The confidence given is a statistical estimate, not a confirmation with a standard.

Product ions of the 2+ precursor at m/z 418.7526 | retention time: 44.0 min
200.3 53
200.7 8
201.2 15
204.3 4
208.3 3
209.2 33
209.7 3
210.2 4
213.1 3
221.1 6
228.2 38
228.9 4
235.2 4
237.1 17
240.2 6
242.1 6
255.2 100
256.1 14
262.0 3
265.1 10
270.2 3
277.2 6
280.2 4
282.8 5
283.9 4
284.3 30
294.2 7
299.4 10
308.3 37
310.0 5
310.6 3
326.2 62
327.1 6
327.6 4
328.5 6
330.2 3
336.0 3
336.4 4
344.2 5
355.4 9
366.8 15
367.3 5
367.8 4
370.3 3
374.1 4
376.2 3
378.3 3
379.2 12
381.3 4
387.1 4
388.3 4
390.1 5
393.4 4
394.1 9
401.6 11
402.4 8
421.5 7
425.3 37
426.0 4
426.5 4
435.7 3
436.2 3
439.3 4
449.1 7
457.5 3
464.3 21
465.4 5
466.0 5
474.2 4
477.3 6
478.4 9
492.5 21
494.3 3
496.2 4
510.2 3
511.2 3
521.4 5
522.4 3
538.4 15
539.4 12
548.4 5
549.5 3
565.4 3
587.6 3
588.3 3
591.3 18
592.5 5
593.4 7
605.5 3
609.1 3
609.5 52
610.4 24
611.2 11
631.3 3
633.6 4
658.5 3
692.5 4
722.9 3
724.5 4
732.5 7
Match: NIAIVAHV
How sure: 99%
Mods: none; Monoisotopic mass: 835.4916 Da; Intensity explained: 43%; Backbone bonds with an ion: 5 of 7; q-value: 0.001; Observed mass: 835.491 Da; Specificity: one end was not made by the enzyme
Fragment matches: 255.2 y2 | 326.2 y3 | 425.3 y4 | 538.4 y5 | 609.5 y6 | 228.2 b2 | 299.4 b3 | 308.3 y3-H2O | 494.3 b5-NH3 | 565.4 b6-NH3 | 200.3 a2 | 610.4 y6 isotope

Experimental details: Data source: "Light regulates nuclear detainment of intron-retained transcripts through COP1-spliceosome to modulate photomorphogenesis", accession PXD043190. The sample was prepared from Arabidopsis thaliana. The sample: genotype: DCS4 overexpression (Flag tag); treatment: immunoprecipitation bait DCS4 (Flag tag). Protease used: trypsin. Run on Orbitrap Fusion, fragmented with HCD. Fragment tolerance: 0.5 m/z.